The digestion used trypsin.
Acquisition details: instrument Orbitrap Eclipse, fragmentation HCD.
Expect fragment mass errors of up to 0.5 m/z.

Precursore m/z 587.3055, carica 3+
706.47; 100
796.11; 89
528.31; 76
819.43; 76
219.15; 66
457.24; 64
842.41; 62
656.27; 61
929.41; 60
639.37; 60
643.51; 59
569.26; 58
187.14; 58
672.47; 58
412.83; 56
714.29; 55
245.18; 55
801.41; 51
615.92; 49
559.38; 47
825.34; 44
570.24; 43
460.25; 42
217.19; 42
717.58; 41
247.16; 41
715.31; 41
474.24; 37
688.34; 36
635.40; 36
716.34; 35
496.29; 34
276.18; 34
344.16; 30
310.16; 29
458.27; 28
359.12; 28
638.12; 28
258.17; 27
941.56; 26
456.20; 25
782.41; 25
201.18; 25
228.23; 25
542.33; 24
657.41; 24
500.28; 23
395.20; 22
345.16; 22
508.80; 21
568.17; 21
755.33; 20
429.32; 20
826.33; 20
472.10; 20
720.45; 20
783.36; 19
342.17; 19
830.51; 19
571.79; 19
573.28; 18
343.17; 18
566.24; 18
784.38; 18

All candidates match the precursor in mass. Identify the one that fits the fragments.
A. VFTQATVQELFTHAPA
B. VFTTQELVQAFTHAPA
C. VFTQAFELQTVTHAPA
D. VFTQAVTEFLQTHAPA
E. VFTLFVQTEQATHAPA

Best fit: B
Matches (b and y ions) = 8 for A, 13 for B, 8 for C, 7 for D and 8 for E.

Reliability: near certain, 99%
What each peak is: {"187.14": "y2", "219.15": "a2", "247.16": "b2", "258.17": "y3", "395.20": "y4", "460.25": "b8²⁺", "496.29": "y5", "559.38": "b10²⁺", "643.51": "y6", "656.27": "y12²⁺", "706.47": "b6", "714.29": "y7", "819.43": "b7", "842.41": "y8", "941.56": "y9"}